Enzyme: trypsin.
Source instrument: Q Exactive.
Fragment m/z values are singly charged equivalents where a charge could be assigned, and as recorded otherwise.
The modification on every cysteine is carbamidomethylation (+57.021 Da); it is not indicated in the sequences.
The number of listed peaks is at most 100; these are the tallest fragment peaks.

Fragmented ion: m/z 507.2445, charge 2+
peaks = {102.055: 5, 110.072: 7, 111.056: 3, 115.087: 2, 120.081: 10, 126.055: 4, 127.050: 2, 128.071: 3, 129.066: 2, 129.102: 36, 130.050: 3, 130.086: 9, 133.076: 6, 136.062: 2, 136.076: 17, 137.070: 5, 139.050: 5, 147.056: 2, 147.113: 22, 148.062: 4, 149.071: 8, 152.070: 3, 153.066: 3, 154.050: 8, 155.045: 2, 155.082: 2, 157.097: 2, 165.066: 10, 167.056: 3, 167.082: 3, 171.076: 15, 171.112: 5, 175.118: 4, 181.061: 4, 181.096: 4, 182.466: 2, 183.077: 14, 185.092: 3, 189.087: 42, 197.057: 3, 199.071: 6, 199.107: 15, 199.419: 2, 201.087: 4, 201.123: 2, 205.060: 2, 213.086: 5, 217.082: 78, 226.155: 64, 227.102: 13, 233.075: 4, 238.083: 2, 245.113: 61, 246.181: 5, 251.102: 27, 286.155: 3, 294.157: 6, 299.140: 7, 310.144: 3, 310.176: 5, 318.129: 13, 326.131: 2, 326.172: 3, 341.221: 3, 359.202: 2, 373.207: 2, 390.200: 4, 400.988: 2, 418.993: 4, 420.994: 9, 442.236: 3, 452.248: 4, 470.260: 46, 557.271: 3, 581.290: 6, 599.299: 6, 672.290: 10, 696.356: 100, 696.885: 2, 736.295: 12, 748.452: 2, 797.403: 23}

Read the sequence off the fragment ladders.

The precursor ion at m/z 507.2445 carries charge 2+, so its neutral mass is 1012.474 Da.

y series read C-terminus first; origin at water plus a proton (19.018):
y1 148.062: +129.044 = E
y2 245.113: +97.051 = P
y3 373.207: +128.094 = K
y4 470.260: +97.053 = P
y5 599.299: +129.039 = E
y6 696.356: +97.057 = P
y7 797.403: +101.047 = T
MH+ exceeds the last y ion by 216.08, corresponding to a gap consistent with D + T, or E + S

From a start of one proton (1.007), the b ions read from the N-terminal end:
b2 217.082: +216.075 = a gap consistent with D + T, or E + S
b3 318.129: +101.047 = T

That gives (216.075 Da)TPEPKPE; these steps do not settle the rest.

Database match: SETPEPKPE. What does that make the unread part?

The gap of 216.075 is SE, calculated 216.075.
Calculated mass 1012.471 Da; observed 1012.474 Da.

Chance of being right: 0.99
Fragment matches: y6 696.356 | b2 217.082 | internal PK 226.155 | y2 245.113 | y4 470.260 | a2 189.087 | y7 797.403 | internal TP 199.107 | y2-H2O 227.102 | b3 318.129 | y5-H2O 581.290 | b2-H2O 199.071 | y5 599.299 | imm E 102.055 | internal TP-CO 171.112 | y7-H2O 2+ 390.200 | internal TP-H2O 181.096 | y4-H2O 452.248 | y1 148.062 | y1-H2O 130.050 | y3 373.207